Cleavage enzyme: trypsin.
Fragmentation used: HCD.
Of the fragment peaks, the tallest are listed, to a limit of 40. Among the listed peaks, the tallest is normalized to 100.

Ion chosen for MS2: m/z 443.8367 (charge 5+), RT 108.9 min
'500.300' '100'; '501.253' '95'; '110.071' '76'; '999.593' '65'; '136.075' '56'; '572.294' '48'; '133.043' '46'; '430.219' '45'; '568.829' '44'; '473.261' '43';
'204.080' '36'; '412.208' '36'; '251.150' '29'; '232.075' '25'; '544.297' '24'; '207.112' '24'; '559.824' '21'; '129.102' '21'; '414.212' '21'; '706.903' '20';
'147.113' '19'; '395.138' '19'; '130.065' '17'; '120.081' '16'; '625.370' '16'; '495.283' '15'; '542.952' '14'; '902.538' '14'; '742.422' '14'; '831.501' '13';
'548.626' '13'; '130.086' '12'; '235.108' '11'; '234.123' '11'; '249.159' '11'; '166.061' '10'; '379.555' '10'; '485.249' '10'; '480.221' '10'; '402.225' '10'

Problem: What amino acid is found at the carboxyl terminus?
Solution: It is lysine (K).

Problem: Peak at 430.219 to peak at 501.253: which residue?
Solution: Between the peaks lies a gap of 71.034, matching alanine (A), for which the residue mass is 71.037.

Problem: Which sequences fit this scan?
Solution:
1) RWSAAC(cam)AYLHPALSRTNLK (0.99)

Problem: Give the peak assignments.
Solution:
  110.07 H immonium
  129.10 y1-H2O
  130.09 y1-NH3
  133.04 C(cam) immonium
  136.08 Y immonium
  147.11 y1
  204.08 int AC(cam)-CO
  207.11 int AY-CO
  232.08 int AC(cam)
  235.11 int AY
  251.15 int LH
  379.56 y10^3
  395.14 int C(cam)AY
  402.23 a3
  412.21 b3-H2O
  414.21 int YLH
  430.22 b3
  473.26 a4
  485.25 int AYLH
  495.28 y13^3
  500.30 y9^2
  501.25 b4
  544.30 a5
  548.63 y14^3
  559.82 y10-H2O^2
  568.83 y10^2
  572.29 b5
  625.37 y11^2
  706.90 y12^2
  742.42 y13^2
  831.50 y7
  902.54 y8
  999.59 y9

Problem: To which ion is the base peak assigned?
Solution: m/z 500.300 is due to y9^2, that is, the last 9 residues (PALSRTNLK), charge 2+.

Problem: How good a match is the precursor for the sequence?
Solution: With a calculated m/z of 443.8369, the error comes to -0.4 ppm.

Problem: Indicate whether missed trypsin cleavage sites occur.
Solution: The count is 2, after R1 and R15.